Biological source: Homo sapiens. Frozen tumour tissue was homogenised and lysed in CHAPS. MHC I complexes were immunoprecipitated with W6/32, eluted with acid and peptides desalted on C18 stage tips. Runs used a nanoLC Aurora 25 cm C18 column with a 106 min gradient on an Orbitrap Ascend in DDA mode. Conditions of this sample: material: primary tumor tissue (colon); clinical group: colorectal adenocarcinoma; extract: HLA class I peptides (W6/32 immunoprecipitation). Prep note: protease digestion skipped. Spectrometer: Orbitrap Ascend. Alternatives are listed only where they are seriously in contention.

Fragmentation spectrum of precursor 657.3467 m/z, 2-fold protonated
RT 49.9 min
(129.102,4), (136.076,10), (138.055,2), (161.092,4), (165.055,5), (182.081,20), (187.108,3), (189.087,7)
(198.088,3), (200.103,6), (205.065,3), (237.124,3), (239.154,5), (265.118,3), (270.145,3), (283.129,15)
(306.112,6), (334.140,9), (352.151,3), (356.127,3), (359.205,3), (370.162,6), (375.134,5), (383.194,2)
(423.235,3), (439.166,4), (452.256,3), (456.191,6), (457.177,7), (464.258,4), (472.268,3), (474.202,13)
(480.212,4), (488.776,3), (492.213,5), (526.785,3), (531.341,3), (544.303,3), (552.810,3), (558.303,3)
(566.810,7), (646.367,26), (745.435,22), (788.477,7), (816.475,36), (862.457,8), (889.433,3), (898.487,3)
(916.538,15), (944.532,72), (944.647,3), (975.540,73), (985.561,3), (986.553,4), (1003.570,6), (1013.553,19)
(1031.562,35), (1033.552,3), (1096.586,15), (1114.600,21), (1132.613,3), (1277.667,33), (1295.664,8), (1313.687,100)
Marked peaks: 182.08 (y_1 +Y), 283.13 (y_2 +T), 370.16 (y_3 +S), 531.34 (b_4), 646.37 (b_5 +D), 745.44 (b_6 +V), 816.48 (b_7 +A), 944.53 (b_8 +Q), 1031.56 (b_9 +S), 1132.61 (b_10 +T), 566.81 (b_10++), 265.12 (y_2-H2O), 352.15 (y_3-H2O), 480.21 (y_4-H2O), 464.26 (b_8-NH3++), 1013.55 (b_9-H2O), 1114.60 (b_10-H2O), 788.48 (a_7), 916.54 (a_8), 1003.57 (a_9), 1313.69 (precursor), 161.09 (int. ST-CO), 189.09 (int. ST), 200.10 (int. AQ), 136.08 (immonium Y)
Top hit: RKFVDVAQSTY
ID confidence: 99%
Mods: none
Chemical formula: C59H92N16O18
Precursor error: +1.0 ppm
Cleavages seen: 7 of 10
Protein: SEC14 domain and spectrin repeat-containing protein 1 (SESTD1, Q86VW0)
Location: 542-552
Protein's organism: Homo sapiens